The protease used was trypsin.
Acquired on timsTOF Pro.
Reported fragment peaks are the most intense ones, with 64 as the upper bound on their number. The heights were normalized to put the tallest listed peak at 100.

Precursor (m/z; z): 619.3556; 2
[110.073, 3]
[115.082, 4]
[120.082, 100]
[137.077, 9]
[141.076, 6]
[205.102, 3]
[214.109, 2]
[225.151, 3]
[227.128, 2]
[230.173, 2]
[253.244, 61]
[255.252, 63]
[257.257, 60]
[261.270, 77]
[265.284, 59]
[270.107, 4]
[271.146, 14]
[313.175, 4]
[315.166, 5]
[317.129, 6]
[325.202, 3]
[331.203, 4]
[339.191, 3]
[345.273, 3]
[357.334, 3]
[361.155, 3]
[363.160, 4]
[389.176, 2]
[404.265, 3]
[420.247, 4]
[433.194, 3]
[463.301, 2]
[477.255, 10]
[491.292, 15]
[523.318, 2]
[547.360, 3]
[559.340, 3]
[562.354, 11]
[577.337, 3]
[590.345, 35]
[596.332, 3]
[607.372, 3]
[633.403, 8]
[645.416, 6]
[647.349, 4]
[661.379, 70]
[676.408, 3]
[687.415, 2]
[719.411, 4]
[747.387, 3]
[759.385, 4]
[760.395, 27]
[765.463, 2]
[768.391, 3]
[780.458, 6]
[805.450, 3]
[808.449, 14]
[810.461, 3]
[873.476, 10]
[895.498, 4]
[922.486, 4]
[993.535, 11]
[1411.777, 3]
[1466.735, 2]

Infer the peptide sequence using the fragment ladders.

The precursor at m/z 619.3556, charge 2+, has a neutral mass of 1236.697 Da.

b ions in order from the N-terminus, measured from a proton (1.007):
b1 420.247: +419.240 = D with the terminal +304.21
b2 477.255: +57.008 = G
b3 590.345: +113.090 = L/I
b4 661.379: +71.034 = A
b5 808.449: +147.070 = F
b6 922.486: +114.037 = N
b7 993.535: +71.049 = A
Step from the last b ion to MH+ less water: 226.16 = tentatively L/I + L/I

Reading, N- to C-terminus: [TMTpro]-DGLAFNA[gap 226.16] (unresolved stretches are given as masses). Read L as L or I.

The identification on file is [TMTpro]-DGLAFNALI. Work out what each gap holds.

226.16 Da is LI, whose residues add up to 226.168.
Its calculated mass is 1236.704 Da, and the precursor gives 1236.697.

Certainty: confident
Ion assignments: 120.08 [Imm-F]; 420.25 [b1]; 477.26 [b2]; 562.35 [a3]; 577.34 [y5]; 590.35 [b3]; 661.38 [b4]; 780.46 [a5]; 808.45 [b5]; 922.49 [b6]; 993.54 [b7]